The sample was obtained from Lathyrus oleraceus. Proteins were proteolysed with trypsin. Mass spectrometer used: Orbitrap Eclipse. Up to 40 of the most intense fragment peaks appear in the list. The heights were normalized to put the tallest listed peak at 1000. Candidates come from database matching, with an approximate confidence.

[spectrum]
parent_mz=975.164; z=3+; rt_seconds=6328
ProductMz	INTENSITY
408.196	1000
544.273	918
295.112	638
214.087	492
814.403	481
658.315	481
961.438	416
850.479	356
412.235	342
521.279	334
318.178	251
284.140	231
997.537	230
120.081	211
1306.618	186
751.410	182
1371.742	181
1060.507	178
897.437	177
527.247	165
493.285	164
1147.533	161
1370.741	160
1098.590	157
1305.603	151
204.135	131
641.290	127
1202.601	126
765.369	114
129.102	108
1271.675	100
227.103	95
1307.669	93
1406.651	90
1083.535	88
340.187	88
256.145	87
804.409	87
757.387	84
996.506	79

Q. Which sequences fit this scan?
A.
#1 FM(+15.99)LLPWKPELVFTGTSVM(+15.99)GVNPENGK (confidence 0.99)

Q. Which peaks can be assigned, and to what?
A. 120.081 -> imm. F; 129.102 -> y1-H2O; 204.135 -> y2; 227.103 -> internal PE; 256.145 -> internal PW-CO; 284.140 -> internal PW; 295.112 -> b2; 318.178 -> y3; 340.187 -> internal PEL; 408.196 -> b3; 412.235 -> internal PWK; 493.285 -> a4; 521.279 -> b4; 527.247 -> y5-NH3; 544.273 -> y5; 641.290 -> y6-NH3; 658.315 -> y6; 751.410 -> internal PWKPEL; 757.387 -> y7; 804.409 -> b6; 814.403 -> y8; 897.437 -> y9-CH4SO; 961.438 -> y9; 996.506 -> y19++; 1060.507 -> y10; 1083.535 -> y11-CH4SO; 1147.533 -> y11; 1271.675 -> b10; 1305.603 -> y13; 1370.741 -> b11; 1371.742 -> b11 isotope; 1406.651 -> y14

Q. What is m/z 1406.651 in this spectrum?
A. m/z 1406.651 = y14; the last 14 residues (TGTSVMGVNPENGK), charge 1+.

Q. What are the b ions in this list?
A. b2, b3, b4, b6, b10 and b11.

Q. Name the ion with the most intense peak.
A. m/z: 408.196 | Ion: b3 | Description: the first 3 residues (FML), charge 1+